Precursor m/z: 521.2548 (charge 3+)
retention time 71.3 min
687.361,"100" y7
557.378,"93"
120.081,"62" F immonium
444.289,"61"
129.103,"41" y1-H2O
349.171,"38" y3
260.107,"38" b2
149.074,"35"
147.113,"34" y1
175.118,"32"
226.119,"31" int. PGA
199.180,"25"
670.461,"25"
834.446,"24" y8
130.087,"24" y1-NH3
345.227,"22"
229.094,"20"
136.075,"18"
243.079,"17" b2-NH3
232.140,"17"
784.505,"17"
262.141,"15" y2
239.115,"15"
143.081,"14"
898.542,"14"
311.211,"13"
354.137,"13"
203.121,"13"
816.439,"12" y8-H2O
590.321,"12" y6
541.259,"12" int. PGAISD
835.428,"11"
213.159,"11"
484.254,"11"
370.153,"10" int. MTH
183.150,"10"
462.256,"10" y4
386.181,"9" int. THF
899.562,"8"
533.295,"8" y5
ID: MQVMTHFPGAISDK
Reliability: 99%
Mass error: -0.2 ppm
Share of listed intensity explained: 50%
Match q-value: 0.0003
Residues whose order the peaks leave open: M1-Q2, V3-H6

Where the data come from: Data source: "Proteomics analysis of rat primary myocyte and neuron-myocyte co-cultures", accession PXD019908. Material from Rattus norvegicus was analysed. The sample: material: neonatal cardiomyocyte and sympathetic neuron co-culture cells; treatment: co-culture with sympathetic stellate neurons. Proteins were cut into peptides with trypsin. Acquisition was done on Q Exactive.